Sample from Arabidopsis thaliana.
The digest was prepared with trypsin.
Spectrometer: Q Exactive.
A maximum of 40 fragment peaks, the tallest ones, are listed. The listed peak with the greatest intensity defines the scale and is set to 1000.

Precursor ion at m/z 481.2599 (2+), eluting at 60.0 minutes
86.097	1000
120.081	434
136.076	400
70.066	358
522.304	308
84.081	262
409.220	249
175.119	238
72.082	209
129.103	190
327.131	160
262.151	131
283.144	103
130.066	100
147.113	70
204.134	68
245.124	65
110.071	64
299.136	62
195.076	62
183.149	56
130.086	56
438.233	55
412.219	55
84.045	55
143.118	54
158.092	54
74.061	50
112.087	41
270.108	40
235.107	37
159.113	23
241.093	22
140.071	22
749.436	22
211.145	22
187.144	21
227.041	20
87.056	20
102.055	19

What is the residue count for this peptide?
Length: 9 residues.

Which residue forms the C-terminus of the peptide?
Arginine, R.

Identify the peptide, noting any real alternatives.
{"[-17.0265]-QTGGLLFSR": "99%"}

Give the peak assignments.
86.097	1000 immonium L/I
120.081	434 immonium F
136.076	400 unassigned
70.066	358 unassigned
522.304	308 y4
84.081	262 unassigned
409.220	249 y3
175.119	238 y1
72.082	209 unassigned
129.103	190 unassigned
327.131	160 b4
262.151	131 y2
283.144	103 unassigned
130.066	100 unassigned
147.113	70 unassigned
204.134	68 unassigned
245.124	65 y2-NH3
110.071	64 unassigned
299.136	62 a4
195.076	62 b2-H2O
183.149	56 unassigned
130.086	56 unassigned
438.233	55 unassigned
412.219	55 unassigned
84.045	55 a1
143.118	54 unassigned
158.092	54 y1-NH3
74.061	50 immonium T
112.087	41 immonium R-NH3
270.108	40 b3
235.107	37 FS internal
159.113	23 unassigned
241.093	22 unassigned
140.071	22 unassigned
749.436	22 y7
211.145	22 unassigned
187.144	21 unassigned
227.041	20 unassigned
87.056	20 unassigned
102.055	19 unassigned

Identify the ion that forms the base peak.
The identity of the m/z 86.097 peak is immonium L/I: the immonium ion of leucine or isoleucine.

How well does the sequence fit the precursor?
theoretical_mz=481.2587; error=+2.5 ppm.